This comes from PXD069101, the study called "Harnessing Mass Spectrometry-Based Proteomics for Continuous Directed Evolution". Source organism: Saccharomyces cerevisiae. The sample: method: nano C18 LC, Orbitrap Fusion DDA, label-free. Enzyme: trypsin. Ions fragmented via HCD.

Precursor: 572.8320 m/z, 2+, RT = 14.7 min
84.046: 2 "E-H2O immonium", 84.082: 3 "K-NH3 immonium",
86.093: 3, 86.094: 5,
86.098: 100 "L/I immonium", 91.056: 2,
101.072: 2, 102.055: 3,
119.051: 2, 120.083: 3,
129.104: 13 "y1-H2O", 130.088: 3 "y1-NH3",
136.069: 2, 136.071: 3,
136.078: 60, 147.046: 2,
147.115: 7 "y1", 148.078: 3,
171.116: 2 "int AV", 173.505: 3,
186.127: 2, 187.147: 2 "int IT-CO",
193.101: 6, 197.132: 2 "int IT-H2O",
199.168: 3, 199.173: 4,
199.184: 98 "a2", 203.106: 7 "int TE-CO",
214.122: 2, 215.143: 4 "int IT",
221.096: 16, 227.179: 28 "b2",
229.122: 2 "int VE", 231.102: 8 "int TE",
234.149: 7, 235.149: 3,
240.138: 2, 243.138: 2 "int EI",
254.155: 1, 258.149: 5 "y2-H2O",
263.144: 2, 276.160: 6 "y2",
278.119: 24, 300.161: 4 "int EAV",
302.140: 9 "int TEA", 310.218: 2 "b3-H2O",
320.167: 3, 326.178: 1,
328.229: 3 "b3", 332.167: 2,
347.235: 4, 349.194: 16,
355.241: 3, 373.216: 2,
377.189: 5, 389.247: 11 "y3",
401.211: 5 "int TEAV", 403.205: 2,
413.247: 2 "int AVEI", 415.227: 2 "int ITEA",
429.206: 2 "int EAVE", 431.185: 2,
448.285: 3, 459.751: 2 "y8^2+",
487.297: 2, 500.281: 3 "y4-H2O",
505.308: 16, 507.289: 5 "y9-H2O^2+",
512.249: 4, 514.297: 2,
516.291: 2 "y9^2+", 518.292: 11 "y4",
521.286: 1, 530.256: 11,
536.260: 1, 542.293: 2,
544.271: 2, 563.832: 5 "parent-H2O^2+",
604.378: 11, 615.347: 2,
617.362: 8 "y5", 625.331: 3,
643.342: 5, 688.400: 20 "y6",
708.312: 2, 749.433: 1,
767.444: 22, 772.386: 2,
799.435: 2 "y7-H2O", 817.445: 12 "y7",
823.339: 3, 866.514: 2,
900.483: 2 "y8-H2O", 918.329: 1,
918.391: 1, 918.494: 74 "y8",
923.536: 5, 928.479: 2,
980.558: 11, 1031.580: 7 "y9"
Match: IITEAVEIEK, firm
Modifications: none; Chemical formula: C51H89N11O18; Explained intensity: 60%; Backbone bonds with an ion: 9 of 9; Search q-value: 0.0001; Protein: Ribonucleoside-diphosphate reductase small chain 2 (RNR4, P49723); Measured neutral mass: 1143.649 Da; Residues whose order the peaks leave open: none